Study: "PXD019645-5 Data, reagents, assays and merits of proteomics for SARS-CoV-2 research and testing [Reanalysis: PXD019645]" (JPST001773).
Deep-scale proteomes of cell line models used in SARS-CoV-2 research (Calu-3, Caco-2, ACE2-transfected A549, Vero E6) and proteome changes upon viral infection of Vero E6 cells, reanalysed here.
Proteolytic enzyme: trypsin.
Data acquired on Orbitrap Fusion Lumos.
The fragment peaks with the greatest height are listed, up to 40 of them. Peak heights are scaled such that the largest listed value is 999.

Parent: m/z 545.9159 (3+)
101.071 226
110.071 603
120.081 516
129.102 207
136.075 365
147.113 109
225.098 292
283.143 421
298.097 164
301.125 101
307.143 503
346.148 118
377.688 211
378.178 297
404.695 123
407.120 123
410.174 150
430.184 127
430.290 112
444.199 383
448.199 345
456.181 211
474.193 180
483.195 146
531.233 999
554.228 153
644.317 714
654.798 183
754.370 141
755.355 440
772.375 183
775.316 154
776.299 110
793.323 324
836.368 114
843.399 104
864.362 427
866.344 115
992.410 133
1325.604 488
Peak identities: 531.233 is y4 | 644.317 is y5 | 110.071 is H immonium | 120.081 is F immonium | 307.143 is y2 | 1325.604 is y12 | 755.355 is y6-NH3 | 864.362 is b8 | 283.143 is a2 | 444.199 is y3 | 136.075 is Y immonium | 448.199 is b3 | 793.323 is b7 | 378.178 is y6-NH3(2+) | 225.098 is int HS | 101.071 is Q immonium | 377.688 is y6-H2O(2+) | 129.102 is y1-H2O | 772.375 is y6 | 654.798 is y12-NH3(2+) | 298.097 is int HC(cam) | 775.316 is b7-H2O | 754.370 is y6-H2O | 992.410 is b9 | 430.184 is b3-H2O | 836.368 is a8 | 776.299 is b7-NH3 | 147.113 is y1 | 843.399 is y7
Peptide call: FYHSNSGAQLSHC(cam)K
Reliability: very high, 99%
Could also be: none
Modified residues: carbamidomethylation on C13; Molecular formula: C70H102N22O22S; Explained intensity: 86%; Cleavages seen: 9 of 13; Observed mass: 1634.726 Da; Residues the ladder does not order: F1-Y2, S4-G7